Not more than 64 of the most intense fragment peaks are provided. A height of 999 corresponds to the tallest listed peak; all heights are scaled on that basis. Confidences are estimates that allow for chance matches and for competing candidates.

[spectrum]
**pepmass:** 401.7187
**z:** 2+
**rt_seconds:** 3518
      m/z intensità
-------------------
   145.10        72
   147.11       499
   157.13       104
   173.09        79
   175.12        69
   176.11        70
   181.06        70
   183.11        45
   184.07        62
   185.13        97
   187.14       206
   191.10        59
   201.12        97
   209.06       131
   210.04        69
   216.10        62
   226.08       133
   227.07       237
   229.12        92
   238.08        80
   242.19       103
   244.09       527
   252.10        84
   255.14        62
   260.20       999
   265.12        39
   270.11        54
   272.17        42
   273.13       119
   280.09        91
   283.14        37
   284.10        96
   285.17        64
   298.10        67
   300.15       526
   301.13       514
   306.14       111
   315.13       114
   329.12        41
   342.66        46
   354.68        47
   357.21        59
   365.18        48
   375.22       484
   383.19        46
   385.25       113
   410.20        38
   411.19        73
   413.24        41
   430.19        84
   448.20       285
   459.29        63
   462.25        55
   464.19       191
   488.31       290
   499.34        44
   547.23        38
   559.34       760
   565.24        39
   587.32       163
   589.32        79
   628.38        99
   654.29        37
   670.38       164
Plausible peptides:
* DQAIDLK 0.99
Modified residues: none
Molecular formula: C34H59N9O13
Calculated monoisotopic mass: 801.4232 Da
Precursor mass error: -0.5 ppm
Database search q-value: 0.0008
Species: Bdellovibrio bacteriovorus
Measured neutral mass: 801.423 Da
Labelled peaks: y1 at 147.11, internal AI-CO at 157.13, internal AI at 185.13, internal ID-CO at 201.12, a2 at 216.10, b2-H2O at 226.08, b2-NH3 at 227.07, internal ID at 229.12, y2-H2O at 242.19, b2 at 244.09, y2 at 260.20, b3-NH3 at 298.10, internal AID at 300.15, b3 at 315.13, y3-H2O at 357.21, y3 at 375.22, b4-H2O at 410.20, b4-NH3 at 411.19, internal AIDL at 413.24, y4 at 488.31, y5 at 559.34, y6-NH3 at 670.38

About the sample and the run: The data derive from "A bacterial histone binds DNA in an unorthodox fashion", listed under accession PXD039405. The sample: organism: Bdellovibrio bacteriovorus; material: cells; extract: whole cell extract; method: Q Exactive, HCD, 120 min gradient. Enzyme used for proteolysis: trypsin. Fragmentation was done with HCD.